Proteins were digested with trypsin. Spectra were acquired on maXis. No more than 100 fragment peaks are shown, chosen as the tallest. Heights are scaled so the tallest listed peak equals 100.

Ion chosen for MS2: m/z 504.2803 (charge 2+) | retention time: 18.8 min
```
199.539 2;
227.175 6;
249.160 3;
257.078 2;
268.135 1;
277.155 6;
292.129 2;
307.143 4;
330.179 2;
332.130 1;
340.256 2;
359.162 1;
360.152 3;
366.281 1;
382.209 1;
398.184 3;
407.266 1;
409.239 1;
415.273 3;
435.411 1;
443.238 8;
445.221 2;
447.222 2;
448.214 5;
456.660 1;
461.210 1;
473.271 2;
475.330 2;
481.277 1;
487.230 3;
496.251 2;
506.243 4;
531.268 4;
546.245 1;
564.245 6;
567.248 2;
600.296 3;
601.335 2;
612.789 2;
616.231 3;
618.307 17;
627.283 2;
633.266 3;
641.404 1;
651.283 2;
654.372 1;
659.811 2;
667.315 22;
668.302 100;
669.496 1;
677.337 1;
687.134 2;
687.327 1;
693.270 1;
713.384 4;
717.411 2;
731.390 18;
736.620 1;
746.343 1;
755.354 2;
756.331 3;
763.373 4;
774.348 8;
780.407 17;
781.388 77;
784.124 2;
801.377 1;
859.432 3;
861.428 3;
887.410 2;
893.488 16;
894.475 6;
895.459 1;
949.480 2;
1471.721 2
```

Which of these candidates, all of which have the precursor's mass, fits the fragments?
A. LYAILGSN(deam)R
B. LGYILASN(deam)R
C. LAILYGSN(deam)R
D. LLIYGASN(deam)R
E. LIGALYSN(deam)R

D
b and y ions matched in the spectrum: 3 for A, 2 for B, 1 for C, 6 for D and 3 for E.

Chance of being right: 95%
Annotation:
227.18 b2
249.16 IY-CO internal
277.16 IY internal
292.13 YGA internal
340.26 b3
359.16 y3-H2O
360.15 y3-NH3
448.21 y4
487.23 y5-H2O
651.28 y6-NH3
668.30 y6
763.37 y7-H2O
781.39 y7
894.48 y8